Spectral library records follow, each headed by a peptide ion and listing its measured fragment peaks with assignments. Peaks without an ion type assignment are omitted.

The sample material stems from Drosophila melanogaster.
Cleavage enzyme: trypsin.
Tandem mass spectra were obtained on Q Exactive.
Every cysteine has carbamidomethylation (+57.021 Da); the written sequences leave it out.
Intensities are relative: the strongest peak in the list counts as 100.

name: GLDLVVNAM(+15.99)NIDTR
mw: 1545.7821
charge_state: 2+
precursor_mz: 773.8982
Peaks
143.118:16.1 = a2,
171.113:20.3 = b2,
175.119:9.8 = y1,
276.167:48.4 = y2,
286.140:85.2 = b3,
328.187:6.3 = internal DLV,
371.227:25.1 = a4,
391.195:6.6 = y3,
399.225:34.0 = b4,
470.298:14.6 = a5,
498.292:16.9 = b5,
618.317:5.9 = y5,
631.330:3.9 = y11^2,
701.357:7.4 = y6-CH4SO,
765.367:45.5 = y6,
836.396:21.0 = y7,
886.435:46.3 = y8-CH4SO,
950.435:42.5 = y8,
985.511:57.6 = y9-CH4SO,
1049.505:100.0 = y9,
1148.562:35.4 = y10
Probability: 99%

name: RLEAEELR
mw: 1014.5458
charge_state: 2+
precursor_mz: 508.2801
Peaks
102.054:27.5 = imm(E),
112.087:8.7 = imm(R-NH3),
175.119:59.5 = y1,
288.203:100.0 = y2,
499.767:18.6 = p-NH3^2,
599.321:9.9 = b5,
700.363:24.0 = a6,
728.357:77.0 = b6,
859.460:17.6 = y7
Probability: 90%

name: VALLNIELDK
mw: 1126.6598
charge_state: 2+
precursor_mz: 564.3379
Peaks
102.055:3.9 = imm(E),
129.102:26.8 = y1-H2O,
130.086:10.8 = y1-NH3,
143.118:67.5 = a2,
147.113:18.1 = y1,
157.133:8.9 = internal AL-CO,
171.113:88.1 = b2,
185.129:5.8 = internal AL,
199.180:28.6 = internal LL-CO,
200.140:7.6 = internal LN-CO,
215.138:2.9 = internal IE-CO,
227.175:11.4 = internal LL,
228.134:32.4 = internal LN,
243.135:15.3 = internal IE,
244.131:1.6 = y2-H2O,
262.140:16.2 = y2,
284.196:31.1 = b3,
341.219:13.8 = internal LLN,
357.176:11.4 = internal NIE,
375.224:23.8 = y3,
486.254:8.8 = y4-H2O,
504.266:28.1 = y4,
617.345:17.7 = y5,
731.394:100.0 = y6,
844.476:86.2 = y7,
957.564:53.8 = y8,
1028.595:34.3 = y9
Probability: 99%